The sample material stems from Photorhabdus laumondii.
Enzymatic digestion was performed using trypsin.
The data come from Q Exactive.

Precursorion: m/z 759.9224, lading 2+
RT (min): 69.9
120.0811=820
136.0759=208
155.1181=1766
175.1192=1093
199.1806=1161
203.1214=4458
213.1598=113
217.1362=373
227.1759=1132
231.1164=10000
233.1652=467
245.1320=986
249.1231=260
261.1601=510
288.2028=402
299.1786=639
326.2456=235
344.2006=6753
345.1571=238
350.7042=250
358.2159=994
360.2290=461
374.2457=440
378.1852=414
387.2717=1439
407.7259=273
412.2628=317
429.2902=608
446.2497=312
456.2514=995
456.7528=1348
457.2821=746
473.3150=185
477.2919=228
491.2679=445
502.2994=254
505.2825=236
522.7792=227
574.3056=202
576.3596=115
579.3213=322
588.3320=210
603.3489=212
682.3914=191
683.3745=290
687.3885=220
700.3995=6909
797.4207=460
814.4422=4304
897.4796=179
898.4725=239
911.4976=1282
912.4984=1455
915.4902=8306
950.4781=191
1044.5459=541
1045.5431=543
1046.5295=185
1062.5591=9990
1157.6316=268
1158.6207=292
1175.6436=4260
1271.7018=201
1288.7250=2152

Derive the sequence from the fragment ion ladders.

The precursor is at m/z 759.9224, its charge is 2+, and its neutral mass is 1517.830 Da.

Stepping through the y ions from the C-terminus, beginning from water plus a proton (19.018):
y1 175.1192: +156.1014 = R
y2 288.2028: +113.0836 = L/I
y3 387.2717: +99.0689 = V
y4 502.2994: +115.0277 = D
y5 603.3489: +101.0495 = T
y6 700.3995: +97.0506 = P
y7 814.4422: +114.0427 = N
y8 915.4902: +101.0480 = T
y9 1062.5591: +147.0689 = F
y10 1175.6436: +113.0845 = L/I
y11 1288.7250: +113.0814 = L/I
Spacing between the final y ion and MH+: 230.11 = perhaps M + V (order unknown)

The b series goes from the N-terminus, and its starting value is a proton (1.007):
b2 231.1164: +230.1091 = perhaps E + T, or M + V (order unknown)
b3 344.2006: +113.0842 = L/I
b4 457.2821: +113.0815 = L/I

Together the steps give [230.1091 Da]LLFTNPTDVLR, with each open stretch written as its mass. Any L could be I.

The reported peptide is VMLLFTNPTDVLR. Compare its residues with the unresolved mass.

The gap of 230.1091 is VM, calculated 230.109.
Calculated mass 1517.828 Da; observed 1517.830 Da.

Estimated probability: 99%
Fragment matches: 231.1164 is b2, 1062.5591 is y9, 915.4902 is y8, 700.3995 is y6, 344.2006 is b3, 203.1214 is a2, 814.4422 is y7, 1175.6436 is y10, 1288.7250 is y11, 387.2717 is y3, 199.1806 is int(LL-28), 227.1759 is int(LL), 175.1192 is y1, 358.2159 is int(MLL), 245.1320 is int(ML), 120.0811 is Imm-F, 457.2821 is b4, 429.2902 is a4, 1045.5431 is y9-18 M+1, 1044.5459 is y9-18, 261.1601 is int(LF), 233.1652 is int(LF-28), 797.4207 is y7-17, 374.2457 is int(LLF), 288.2028 is y2, 217.1362 is int(ML-28), 579.3213 is y10-18(2+), 1158.6207 is y10-17, 683.3745 is y6-17, 407.7259 is y7(2+), 1157.6316 is y10-18, 249.1231 is int(FT), 502.2994 is y4, 350.7042 is y6(2+), 505.2825 is int(MLLF), 522.7792 is y9-18(2+), 687.3885 is b6-18, 603.3489 is y5, 1271.7018 is y11-17, 682.3914 is y6-18, 1046.5295 is y9-18 M+2, 897.4796 is y8-18, 213.1598 is int(VL)